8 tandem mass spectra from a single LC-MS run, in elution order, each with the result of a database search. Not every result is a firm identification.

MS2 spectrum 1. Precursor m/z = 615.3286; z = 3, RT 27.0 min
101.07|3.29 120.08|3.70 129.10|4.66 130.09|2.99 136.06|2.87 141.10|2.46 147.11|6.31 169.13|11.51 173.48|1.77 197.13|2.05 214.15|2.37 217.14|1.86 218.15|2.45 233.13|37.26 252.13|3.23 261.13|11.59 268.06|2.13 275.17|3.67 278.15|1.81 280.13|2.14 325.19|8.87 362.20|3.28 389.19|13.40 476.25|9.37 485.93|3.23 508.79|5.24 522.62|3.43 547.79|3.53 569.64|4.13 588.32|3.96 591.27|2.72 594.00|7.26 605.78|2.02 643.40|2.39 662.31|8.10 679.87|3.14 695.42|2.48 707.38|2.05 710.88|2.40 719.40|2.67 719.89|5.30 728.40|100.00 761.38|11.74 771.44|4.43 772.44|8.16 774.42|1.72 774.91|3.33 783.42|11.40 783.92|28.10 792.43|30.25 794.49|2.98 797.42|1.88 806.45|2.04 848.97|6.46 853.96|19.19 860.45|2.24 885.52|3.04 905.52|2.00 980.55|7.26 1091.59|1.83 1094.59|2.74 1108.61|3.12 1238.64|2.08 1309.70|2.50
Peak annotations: y14++ at 728.40 | a2 at 233.13 | y15++ at 792.43 | y15-NH3++ at 783.92 | b3 at 389.19 | y8 at 761.38 | b2 at 261.13 | y15-H2O++ at 783.42 | y5 at 476.25 | b3-CH4SO at 325.19 | y7 at 662.31 | p-CH4SO+++ at 594.00 | y16++ at 848.97 | y1 at 147.11 | y14-NH3++ at 719.89 | y1-H2O at 129.10 | y3 at 275.17 | immonium Q at 101.07 | y4 at 362.20 | y14+++ at 485.93 | y13++ at 679.87 | y1-NH3 at 130.09 | y6 at 591.27 | y14-H2O++ at 719.40 | int. PQTRLV at 695.42 | y2 at 218.15 | y9 at 860.45 | b2-CH4SO at 197.13
Leading candidate: M(+15.99)IQPQTRLVVADNSGAK
Match confidence: 0.99
Not ruled out: none

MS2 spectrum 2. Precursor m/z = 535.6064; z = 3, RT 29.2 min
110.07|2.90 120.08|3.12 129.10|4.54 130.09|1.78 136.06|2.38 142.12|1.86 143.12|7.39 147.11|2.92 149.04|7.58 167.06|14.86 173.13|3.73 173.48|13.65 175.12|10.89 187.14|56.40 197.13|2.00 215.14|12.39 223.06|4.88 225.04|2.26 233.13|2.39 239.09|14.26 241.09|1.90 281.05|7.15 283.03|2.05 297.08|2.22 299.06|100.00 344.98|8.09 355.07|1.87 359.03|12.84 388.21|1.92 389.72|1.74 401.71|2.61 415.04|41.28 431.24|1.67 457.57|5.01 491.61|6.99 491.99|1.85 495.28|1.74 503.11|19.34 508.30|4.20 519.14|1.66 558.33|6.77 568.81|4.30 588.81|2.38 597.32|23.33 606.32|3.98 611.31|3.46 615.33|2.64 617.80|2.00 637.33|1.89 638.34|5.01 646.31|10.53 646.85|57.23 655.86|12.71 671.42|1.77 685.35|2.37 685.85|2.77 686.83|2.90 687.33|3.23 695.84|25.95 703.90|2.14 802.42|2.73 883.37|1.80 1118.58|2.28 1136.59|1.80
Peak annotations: y11-H3PO4++ at 646.85 | a2 at 187.14 | y11++ at 695.84 | y10-H3PO4++ at 597.32 | b2 at 215.14 | y1 at 175.12 | y10++ at 646.31 | y9-H3PO4++ at 568.81 | y4 at 508.30 | y11-NH3++ at 687.33 | immonium F at 120.08 | immonium H at 110.07 | y11-H2O++ at 686.83 | b2-H2O at 197.13 | y9++ at 617.80 | y8-H3PO4++ at 495.28 | y6++ at 389.72 | y7-H3PO4++ at 431.24
Leading candidate: TIVGFQT(+79.97)RNPVHR
Match confidence: 0.99
Not ruled out: none

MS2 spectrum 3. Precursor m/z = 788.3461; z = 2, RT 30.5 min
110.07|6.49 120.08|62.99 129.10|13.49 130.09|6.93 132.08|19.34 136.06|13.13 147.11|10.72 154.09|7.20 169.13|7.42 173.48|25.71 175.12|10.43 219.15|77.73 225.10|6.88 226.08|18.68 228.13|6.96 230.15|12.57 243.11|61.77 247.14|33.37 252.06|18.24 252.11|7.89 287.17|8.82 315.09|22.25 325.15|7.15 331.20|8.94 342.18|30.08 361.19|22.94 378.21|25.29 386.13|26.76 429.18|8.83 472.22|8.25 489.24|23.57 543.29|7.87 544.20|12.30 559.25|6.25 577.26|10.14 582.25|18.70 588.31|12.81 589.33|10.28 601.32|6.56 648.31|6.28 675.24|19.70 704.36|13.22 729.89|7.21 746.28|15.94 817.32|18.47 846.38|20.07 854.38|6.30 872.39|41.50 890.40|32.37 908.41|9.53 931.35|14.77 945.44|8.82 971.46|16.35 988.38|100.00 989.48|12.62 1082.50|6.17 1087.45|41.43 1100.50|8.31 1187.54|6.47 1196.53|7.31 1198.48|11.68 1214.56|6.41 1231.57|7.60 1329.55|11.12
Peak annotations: y9 at 988.38 | a2 at 219.15 | immonium F at 120.08 | int. NQ at 243.11 | y10 at 1087.45 | b2 at 247.14 | y9-H3PO4 at 890.40 | int. VNQ at 342.18 | b4 at 489.24 | b3 at 361.19 | y5 at 675.24 | y7 at 817.32 | y6 at 746.28 | y8 at 931.35 | y1-H2O at 129.10 | b5 at 588.31 | y10-H3PO4 at 989.48 | y2-H3PO4 at 230.15 | y4 at 544.20 | y11-NH3 at 1198.48 | y12 at 1329.55 | y1 at 147.11 | y5-H3PO4 at 577.26 | y3-H3PO4 at 331.20 | y3 at 429.18 | b4-NH3 at 472.22 | y12-H3PO4 at 1231.57 | int. QV at 228.13 | y1-NH3 at 130.09 | y6-H3PO4 at 648.31
Leading candidate: FVNQVGNAAMDTT(+79.97)K
Match confidence: 0.75
Not ruled out: FVNQVGNAAMDT(+79.97)TK (confidence 0.25)
Positional isomers that this scan does not fully resolve.

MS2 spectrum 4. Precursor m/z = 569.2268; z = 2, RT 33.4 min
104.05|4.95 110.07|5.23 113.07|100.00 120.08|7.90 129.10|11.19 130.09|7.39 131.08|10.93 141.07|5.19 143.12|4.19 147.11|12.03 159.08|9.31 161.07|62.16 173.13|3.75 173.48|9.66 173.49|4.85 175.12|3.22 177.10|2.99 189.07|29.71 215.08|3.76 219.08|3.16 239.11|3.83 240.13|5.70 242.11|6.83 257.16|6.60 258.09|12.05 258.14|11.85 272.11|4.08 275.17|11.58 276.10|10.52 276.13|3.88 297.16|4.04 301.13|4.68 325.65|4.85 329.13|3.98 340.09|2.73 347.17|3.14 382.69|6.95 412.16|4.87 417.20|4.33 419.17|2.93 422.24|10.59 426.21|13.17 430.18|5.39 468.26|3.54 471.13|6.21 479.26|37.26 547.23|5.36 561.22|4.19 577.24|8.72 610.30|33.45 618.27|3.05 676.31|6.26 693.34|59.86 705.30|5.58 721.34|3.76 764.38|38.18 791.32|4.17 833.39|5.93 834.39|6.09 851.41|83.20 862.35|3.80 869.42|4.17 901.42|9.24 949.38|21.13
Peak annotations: y8-H3PO4 at 851.41 | a2 at 161.07 | y6-H3PO4 at 693.34 | y7-H3PO4 at 764.38 | y4 at 479.26 | y5 at 610.30 | b2 at 189.07 | y8 at 949.38 | y8-H3PO4++ at 426.21 | b3-H2O at 258.09 | y1 at 147.11 | y2-NH3 at 258.14 | y2 at 275.17 | y1-H2O at 129.10 | int. SA-CO at 131.08 | y3 at 422.24 | b3 at 276.10 | int. SA at 159.08 | immonium F at 120.08 | y1-NH3 at 130.09 | y7-H3PO4++ at 382.69 | y2-H2O at 257.16 | b5-H3PO4 at 430.18 | int. SA-H2O at 141.07 | immonium M at 104.05 | b6-H3PO4 at 561.22 | y6 at 791.32 | b4-H2O at 329.13 | int. FQ at 276.13 | y7 at 862.35 | int. MS at 219.08 | y6-H3PO4++ at 347.17 | int. SAT(+79.97) at 340.09
Leading candidate: GMSAT(+79.97)MGFQK
Match confidence: 0.99
Not ruled out: none

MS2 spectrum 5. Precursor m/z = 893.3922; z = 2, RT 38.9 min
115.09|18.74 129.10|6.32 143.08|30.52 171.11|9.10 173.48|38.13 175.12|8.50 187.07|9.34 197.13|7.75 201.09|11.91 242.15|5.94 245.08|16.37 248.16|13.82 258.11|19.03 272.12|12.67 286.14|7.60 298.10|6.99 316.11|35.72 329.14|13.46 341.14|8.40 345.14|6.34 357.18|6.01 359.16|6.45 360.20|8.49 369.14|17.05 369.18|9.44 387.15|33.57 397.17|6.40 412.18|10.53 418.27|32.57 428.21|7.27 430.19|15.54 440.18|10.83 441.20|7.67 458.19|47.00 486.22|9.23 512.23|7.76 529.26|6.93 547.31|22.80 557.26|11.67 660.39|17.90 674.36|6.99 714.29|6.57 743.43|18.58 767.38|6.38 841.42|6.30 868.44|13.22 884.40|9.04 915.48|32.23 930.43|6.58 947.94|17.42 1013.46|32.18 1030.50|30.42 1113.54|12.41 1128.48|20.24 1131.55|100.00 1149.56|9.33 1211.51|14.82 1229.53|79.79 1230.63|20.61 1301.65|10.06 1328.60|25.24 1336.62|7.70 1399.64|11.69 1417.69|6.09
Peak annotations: y11-H3PO4 at 1131.55 | y11 at 1229.53 | b5 at 458.19 | int. AED at 316.11 | b4 at 387.15 | y4 at 418.27 | y9-H3PO4 at 915.48 | y9 at 1013.46 | b2 at 143.08 | y10-H3PO4 at 1030.50 | y12 at 1328.60 | y5 at 547.31 | y12-H3PO4 at 1230.63 | y10 at 1128.48 | a2 at 115.09 | y7-H3PO4 at 743.43 | y6 at 660.39 | b4-H2O at 369.14 | int. ED at 245.08 | a5 at 430.19 | y11-H2O at 1211.51 | y2 at 248.16 | b3 at 272.12 | int. AE at 201.09 | y13 at 1399.64 | b6 at 557.26 | b5-H2O at 440.18 | y13-H3PO4 at 1301.65 | int. DA at 187.07 | int. AV at 171.11 | int. DAV at 286.14 | int. AED-H2O at 298.10 | a6 at 529.26 | a4 at 359.16 | y1-H2O at 129.10
Leading candidate: AAEDAVTDGDT(+79.97)LEGLTK
Match confidence: 0.99
Not ruled out: none

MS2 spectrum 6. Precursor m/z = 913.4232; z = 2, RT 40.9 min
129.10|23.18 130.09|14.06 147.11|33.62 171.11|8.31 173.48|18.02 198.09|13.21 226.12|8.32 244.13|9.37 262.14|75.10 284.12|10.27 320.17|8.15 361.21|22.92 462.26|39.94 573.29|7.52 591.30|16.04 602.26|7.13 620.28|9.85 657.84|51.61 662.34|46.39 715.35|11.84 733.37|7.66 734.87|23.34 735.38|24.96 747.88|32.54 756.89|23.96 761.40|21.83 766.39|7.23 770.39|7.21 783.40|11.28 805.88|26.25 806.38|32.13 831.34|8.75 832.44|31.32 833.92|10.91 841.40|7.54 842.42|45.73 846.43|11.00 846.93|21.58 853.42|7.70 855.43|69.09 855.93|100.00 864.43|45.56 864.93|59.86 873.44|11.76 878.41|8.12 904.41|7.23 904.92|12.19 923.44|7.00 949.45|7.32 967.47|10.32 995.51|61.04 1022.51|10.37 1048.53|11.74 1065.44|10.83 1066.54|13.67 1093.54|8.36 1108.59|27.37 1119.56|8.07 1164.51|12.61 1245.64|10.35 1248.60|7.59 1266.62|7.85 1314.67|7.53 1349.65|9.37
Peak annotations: y2 at 262.14 | y9 at 995.51 | p-H3PO4++ iso1 at 864.93 | y12-H3PO4++ at 657.84 | y6 at 662.34 | p-H3PO4++ at 864.43 | y4 at 462.26 | y1 at 147.11 | y14++ iso1 at 806.38 | y8 at 832.44 | y10 at 1108.59 | y14++ at 805.88 | y14-H3PO4++ at 756.89 | y1-H2O at 129.10 | y3 at 361.21 | y7 at 761.40 | y5 at 591.30 | y1-NH3 at 130.09 | b3-H2O at 198.09 | b11 at 1164.51 | p-H2O++ iso1 at 904.92 | b10 at 1065.44 | y11 at 1245.64 | b10-H3PO4 at 967.47 | b7-H3PO4 at 620.28 | y2-H2O at 244.13 | b8 at 831.34 | int. AV at 171.11 | b13-H3PO4 at 1266.62 | b8-H3PO4 at 733.37 | y15++ at 841.40 | y12-H3PO4 at 1314.67 | y5-H2O at 573.29 | p-H2O++ at 904.41
Leading candidate: GSAPTS(+79.97)HLYAVAETVDK
Match confidence: 0.95
Not ruled out: none

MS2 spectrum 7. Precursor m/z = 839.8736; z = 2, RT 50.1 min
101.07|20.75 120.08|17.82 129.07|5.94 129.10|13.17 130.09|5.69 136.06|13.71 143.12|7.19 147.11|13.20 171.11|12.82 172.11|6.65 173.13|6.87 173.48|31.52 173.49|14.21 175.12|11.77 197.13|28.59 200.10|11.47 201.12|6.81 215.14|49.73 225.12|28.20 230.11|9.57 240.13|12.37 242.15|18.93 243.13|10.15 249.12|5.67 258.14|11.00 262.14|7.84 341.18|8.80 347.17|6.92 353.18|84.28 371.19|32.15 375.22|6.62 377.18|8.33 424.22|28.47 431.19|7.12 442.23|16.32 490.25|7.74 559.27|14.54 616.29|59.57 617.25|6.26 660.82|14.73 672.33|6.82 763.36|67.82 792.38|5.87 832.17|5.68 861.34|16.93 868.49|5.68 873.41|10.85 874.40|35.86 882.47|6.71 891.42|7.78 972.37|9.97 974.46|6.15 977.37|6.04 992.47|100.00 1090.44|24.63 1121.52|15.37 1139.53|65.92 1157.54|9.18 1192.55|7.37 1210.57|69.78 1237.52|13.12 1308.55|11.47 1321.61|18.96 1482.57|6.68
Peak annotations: y9-H3PO4 at 992.47 | b3-H2O at 353.18 | y11-H3PO4 at 1210.57 | y7-H3PO4 at 763.36 | y10-H3PO4 at 1139.53 | y6-H3PO4 at 616.29 | a2 at 215.14 | b3 at 371.19 | b4-H2O at 424.22 | b2-H2O at 225.12 | y9 at 1090.44 | immonium Q at 101.07 | int. LQ at 242.15 | immonium F at 120.08 | y7 at 861.34 | b4 at 442.23 | y5-H3PO4 at 559.27 | y1 at 147.11 | y1-H2O at 129.10 | y10 at 1237.52 | y11 at 1308.55 | int. QA at 200.10 | b2 at 243.13 | y8-NH3 at 972.37 | int. TQ at 230.11 | int. FTQ at 377.18 | y2 at 262.14 | y8-H3PO4 at 891.42 | y4 at 490.25 | int. QAF at 347.17 | b6-H2O at 672.33 | int. QA-CO at 172.11 | y3 at 375.22 | y1-NH3 at 130.09 | int. FT at 249.12
Leading candidate: ELQAFTQFGS(+79.97)DLDK
Match confidence: 0.99
Not ruled out: none

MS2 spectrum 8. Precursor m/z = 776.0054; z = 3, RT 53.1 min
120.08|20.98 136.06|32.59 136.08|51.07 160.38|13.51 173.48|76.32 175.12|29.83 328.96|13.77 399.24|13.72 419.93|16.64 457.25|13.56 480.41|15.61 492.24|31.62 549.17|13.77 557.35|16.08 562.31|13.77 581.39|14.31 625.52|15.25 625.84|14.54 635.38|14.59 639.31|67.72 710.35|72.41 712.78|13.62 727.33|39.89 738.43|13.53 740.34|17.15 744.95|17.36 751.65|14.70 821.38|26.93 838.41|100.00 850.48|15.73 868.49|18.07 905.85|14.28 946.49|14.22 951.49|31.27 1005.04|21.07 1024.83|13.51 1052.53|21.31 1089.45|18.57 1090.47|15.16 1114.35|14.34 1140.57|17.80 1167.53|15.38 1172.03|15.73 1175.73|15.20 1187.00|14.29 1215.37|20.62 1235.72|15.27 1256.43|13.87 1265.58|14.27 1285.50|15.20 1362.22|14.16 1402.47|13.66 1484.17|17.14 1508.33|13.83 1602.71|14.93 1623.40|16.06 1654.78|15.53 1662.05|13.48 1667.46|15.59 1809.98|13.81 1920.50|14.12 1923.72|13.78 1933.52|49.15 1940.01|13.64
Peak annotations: y7 at 838.41 | y6 at 710.35 | y5 at 639.31 | immonium Y at 136.08 | y4 at 492.24 | y8 at 951.49 | y1 at 175.12 | y7-NH3 at 821.38 | y9 at 1052.53 | immonium F at 120.08 | b9-H3PO4 at 1089.45 | b6-H3PO4 at 740.34
Leading candidate: LWNT(+79.97)DQGYESTLQAFETSR
Match confidence: 0.50
Not ruled out: LWNTDQGY(+79.97)ESTLQAFETSR (confidence 0.25); LWNTDQGYES(+79.97)TLQAFETSR (confidence 0.25)
Positional isomers that this scan does not fully resolve.

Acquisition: This one is from Alicyclobacillus acidoterrestris. Cells ground in liquid nitrogen, lysed in urea buffer, TCA precipitated, trypsin digested, reduced and alkylated; phosphopeptides enriched; LC-MS/MS on Q Exactive HF. Experimental condition: material: cells; medium: AAM medium. Protease for the digest: trypsin. The measurements used Q Exactive HF as the mass spectrometer and HCD for fragmentation.